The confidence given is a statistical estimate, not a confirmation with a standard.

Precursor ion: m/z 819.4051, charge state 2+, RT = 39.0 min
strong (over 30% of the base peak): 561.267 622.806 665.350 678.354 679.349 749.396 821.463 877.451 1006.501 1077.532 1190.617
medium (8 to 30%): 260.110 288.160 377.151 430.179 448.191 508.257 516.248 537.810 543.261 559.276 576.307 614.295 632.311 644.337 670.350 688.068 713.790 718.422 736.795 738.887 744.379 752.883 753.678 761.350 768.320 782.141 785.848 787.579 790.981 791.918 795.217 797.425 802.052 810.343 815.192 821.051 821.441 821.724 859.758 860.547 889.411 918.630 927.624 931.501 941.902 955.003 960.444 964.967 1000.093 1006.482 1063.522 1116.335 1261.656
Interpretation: TSGMALAEQARQLFD
Reliability: 0.99
Mods: none; Calculated monoisotopic mass: 1636.7879 Da; Error: +4.7 ppm; Share of listed intensity explained: 51%; Bonds covered: 10 of 14; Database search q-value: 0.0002; Protein match: Glycerate kinase (Glyctk, Q8QZY2); Order taken from the database: T1-M4, R11-Q12
Peak assignments: {"679.349": "b(13)^2", "622.806": "b(12)^2", "1077.532": "y(9)", "749.396": "y(6)", "1006.501": "y(8)", "561.267": "b(6)", "877.451": "y(7)", "1190.617": "y(10)", "678.354": "y(5)", "448.191": "b(5)", "889.411": "b(9)", "543.261": "b(6)-18", "670.350": "b(13)-18^2", "430.179": "b(5)-18", "761.350": "b(8)", "1261.656": "y(11)", "744.379": "b(14)-17^2", "632.311": "b(7)", "752.883": "b(14)^2", "614.295": "b(7)-18", "960.444": "b(10)", "377.151": "b(4)"}

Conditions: The sample was obtained from Mus musculus. The sample: material: liver; extract: endogenous peptide extract. Digestion: none; peptides measured without protease treatment. The spectra were recorded on timsTOF HT.